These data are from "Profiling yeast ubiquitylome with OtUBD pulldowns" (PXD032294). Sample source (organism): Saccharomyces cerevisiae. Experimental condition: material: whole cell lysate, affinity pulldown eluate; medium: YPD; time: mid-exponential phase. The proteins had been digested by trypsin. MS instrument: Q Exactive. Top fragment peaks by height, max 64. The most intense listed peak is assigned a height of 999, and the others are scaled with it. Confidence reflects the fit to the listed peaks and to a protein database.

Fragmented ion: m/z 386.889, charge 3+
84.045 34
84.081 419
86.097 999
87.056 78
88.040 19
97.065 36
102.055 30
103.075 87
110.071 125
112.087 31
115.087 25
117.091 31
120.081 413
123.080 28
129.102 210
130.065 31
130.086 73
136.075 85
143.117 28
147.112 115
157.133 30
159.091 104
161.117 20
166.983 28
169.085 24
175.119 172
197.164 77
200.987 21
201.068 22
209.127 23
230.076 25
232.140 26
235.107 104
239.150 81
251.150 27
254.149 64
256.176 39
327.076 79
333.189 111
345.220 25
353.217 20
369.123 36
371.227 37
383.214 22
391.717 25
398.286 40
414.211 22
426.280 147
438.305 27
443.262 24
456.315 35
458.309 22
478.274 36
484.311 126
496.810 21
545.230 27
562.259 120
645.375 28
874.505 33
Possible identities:
1) KIELLNDWK: very strong, 99%
Mods: none | Formula: C54H87N13O15 | Explained intensity: 53% | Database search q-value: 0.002 | Protein: SAGA complex/transcription factor TFIID complex subunit TAF12 (TAF12, Q03761) | Organism: Saccharomyces cerevisiae | Residues whose order the peaks leave open: K1-E3, N6-D7
Ion assignments:
84.045 34 imm E-H2O
84.081 419 imm K-NH3
86.097 999 imm L/I
87.056 78 imm N
88.040 19 imm D
97.065 36 n/a
102.055 30 imm E
103.075 87 n/a
110.071 125 n/a
112.087 31 n/a
115.087 25 n/a
117.091 31 n/a
120.081 413 n/a
123.080 28 n/a
129.102 210 y1-H2O
130.065 31 n/a
130.086 73 y1-NH3
136.075 85 n/a
143.117 28 n/a
147.112 115 y1
157.133 30 n/a
159.091 104 imm W
161.117 20 n/a
166.983 28 n/a
169.085 24 n/a
175.119 172 n/a
197.164 77 n/a
200.987 21 n/a
201.068 22 n/a
209.127 23 n/a
230.076 25 n/a
232.140 26 n/a
235.107 104 n/a
239.150 81 n/a
251.150 27 n/a
254.149 64 n/a
256.176 39 n/a
327.076 79 n/a
333.189 111 y2
345.220 25 n/a
353.217 20 b3-H2O
369.123 36 n/a
371.227 37 b3
383.214 22 n/a
391.717 25 n/a
398.286 40 n/a
414.211 22 n/a
426.280 147 n/a
438.305 27 n/a
443.262 24 n/a
456.315 35 a4
458.309 22 n/a
478.274 36 n/a
484.311 126 b4
496.810 21 n/a
545.230 27 y4-NH3
562.259 120 y4
645.375 28 n/a
874.505 33 n/a